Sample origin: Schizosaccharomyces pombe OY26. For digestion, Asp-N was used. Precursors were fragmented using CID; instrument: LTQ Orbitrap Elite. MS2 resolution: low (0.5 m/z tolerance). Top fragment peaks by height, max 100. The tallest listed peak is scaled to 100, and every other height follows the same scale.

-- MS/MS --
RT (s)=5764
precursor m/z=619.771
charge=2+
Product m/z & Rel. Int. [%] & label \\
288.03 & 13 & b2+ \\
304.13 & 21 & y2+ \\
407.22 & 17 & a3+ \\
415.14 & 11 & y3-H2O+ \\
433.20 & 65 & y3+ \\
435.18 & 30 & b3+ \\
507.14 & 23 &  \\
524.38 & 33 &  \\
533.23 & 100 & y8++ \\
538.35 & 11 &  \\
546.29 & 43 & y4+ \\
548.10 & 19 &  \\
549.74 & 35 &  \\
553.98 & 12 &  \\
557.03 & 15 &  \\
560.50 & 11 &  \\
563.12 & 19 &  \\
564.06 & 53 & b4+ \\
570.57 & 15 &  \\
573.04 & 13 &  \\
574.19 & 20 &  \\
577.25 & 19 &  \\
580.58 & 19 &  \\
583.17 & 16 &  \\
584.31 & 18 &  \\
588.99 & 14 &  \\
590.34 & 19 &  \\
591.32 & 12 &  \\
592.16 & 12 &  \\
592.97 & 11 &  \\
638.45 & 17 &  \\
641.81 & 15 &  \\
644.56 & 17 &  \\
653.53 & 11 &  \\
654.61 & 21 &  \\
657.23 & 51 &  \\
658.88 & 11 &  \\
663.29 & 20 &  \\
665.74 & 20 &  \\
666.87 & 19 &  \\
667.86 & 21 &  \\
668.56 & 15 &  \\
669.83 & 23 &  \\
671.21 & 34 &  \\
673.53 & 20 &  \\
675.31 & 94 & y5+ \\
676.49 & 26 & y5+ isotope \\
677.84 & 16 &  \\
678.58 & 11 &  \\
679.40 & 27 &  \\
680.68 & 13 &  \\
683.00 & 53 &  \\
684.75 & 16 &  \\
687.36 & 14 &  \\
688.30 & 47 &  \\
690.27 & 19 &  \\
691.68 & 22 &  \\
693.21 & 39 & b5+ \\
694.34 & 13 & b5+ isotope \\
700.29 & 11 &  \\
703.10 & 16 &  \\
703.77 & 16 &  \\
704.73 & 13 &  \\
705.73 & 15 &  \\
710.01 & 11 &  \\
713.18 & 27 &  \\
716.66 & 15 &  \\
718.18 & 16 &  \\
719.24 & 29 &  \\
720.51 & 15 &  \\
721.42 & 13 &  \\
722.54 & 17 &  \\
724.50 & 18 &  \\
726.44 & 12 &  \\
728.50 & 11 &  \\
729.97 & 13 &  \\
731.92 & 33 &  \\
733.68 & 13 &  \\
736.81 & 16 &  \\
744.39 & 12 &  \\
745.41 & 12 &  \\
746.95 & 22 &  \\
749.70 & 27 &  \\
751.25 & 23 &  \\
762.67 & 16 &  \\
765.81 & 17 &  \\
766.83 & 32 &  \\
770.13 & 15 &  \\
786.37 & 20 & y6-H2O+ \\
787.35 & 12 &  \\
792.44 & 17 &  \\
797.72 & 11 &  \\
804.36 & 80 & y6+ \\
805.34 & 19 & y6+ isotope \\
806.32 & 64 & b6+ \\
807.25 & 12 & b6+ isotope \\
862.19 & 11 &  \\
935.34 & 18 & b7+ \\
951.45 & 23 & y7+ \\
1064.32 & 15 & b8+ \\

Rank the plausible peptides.
(+42.01)-MNFEEIEER
Conf.: firm
Also possible: none

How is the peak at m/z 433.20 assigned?
m/z 433.20 corresponds to y3+, i.e. the last 3 residues (EER), charge 1+.

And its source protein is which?
Protein transport protein sec23-1 (sec231, O74873), residues 1 to 9.

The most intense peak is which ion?
For m/z 533.23, the assignment is y8++: the last 8 residues (NFEEIEER), charge 2+.

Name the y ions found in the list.
y2, y3, y4, y5, y6, y7 and y8.